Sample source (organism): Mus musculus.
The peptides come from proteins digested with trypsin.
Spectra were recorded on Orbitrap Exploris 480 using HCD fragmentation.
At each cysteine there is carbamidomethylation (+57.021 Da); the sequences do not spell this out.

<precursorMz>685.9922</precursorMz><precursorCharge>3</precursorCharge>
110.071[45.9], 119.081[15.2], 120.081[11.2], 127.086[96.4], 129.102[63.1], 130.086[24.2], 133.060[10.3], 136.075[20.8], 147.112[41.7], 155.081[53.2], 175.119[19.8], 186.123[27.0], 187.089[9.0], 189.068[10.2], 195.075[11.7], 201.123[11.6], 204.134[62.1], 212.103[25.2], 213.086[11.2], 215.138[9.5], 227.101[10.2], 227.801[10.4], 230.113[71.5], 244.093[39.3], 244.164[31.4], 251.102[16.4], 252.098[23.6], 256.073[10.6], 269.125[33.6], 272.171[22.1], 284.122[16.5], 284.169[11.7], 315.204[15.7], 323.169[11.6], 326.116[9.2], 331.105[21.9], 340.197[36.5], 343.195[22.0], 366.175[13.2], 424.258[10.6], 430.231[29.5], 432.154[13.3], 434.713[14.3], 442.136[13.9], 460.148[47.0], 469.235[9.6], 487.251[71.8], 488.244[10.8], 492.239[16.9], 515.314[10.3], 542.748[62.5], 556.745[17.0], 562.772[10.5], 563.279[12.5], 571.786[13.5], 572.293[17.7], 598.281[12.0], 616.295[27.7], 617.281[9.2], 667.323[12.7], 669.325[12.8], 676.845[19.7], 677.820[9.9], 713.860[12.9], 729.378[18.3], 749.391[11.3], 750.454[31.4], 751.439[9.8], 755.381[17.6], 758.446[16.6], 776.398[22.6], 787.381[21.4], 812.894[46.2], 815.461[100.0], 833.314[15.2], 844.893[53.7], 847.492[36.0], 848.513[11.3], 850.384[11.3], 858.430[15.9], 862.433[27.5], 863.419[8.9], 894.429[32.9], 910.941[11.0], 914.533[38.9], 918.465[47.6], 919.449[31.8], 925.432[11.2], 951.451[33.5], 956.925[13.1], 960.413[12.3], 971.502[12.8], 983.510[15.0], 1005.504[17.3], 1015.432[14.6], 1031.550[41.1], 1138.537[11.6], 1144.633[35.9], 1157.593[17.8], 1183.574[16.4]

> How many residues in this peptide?
The peptide is 19 residues long.

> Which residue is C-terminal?
Lysine (K).

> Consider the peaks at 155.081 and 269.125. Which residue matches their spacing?
Peak-to-peak difference 114.044; matches asparagine (N), residue mass 114.043.

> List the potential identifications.
GPNVDM[Oxidation]SRPDIEIEGPEGK (99%)

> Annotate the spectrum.
127.09	a2
129.10	y1-H2O
130.09	y1-NH3
147.11	y1
155.08	b2
186.12	y2-H2O
204.13	y2
252.10	b3-NH3
269.13	b3
284.12	int. EGP
430.23	y4
469.24	y5-H2O
487.25	y5
598.28	y6-H2O
616.30	y6
713.86	y13++
729.38	y7
755.38	y14-CH4SO++
787.38	y14++
812.89	y15-CH4SO++
844.89	y15++
858.43	y8
862.43	y16-CH4SO++
894.43	y16++
919.45	y17-CH4SO++
951.45	y17++
971.50	y9
1183.57	y11